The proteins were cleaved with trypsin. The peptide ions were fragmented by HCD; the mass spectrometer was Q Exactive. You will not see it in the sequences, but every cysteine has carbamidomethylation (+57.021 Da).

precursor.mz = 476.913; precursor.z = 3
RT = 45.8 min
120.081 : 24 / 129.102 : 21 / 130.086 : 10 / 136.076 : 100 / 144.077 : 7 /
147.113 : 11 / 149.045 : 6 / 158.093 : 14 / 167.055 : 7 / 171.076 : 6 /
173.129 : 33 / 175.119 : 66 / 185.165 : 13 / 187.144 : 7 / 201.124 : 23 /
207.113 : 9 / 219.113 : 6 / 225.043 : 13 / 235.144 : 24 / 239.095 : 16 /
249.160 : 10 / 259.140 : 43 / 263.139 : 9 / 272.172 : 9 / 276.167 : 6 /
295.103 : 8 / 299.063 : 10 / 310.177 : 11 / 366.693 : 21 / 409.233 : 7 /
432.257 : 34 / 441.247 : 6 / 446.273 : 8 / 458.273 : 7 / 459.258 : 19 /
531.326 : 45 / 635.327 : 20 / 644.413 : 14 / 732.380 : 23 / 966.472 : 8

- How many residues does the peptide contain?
  A total of 12 residues.

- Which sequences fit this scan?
  VYSIYAPPEHPR (99%)

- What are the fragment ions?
  136.076 is Imm-Y; 158.093 is y1-17; 173.129 is internal SI-28; 175.119 is y1; 201.124 is internal SI; 235.144 is a2; 263.139 is b2; 272.172 is y2; 366.693 is y6^2; 409.233 is y3; 635.327 is y5; 732.380 is y6; 966.472 is y8

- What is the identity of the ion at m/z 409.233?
  Peak at m/z 409.233, assigned y3: the last 3 residues (HPR), charge 1+.

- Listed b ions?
  b2.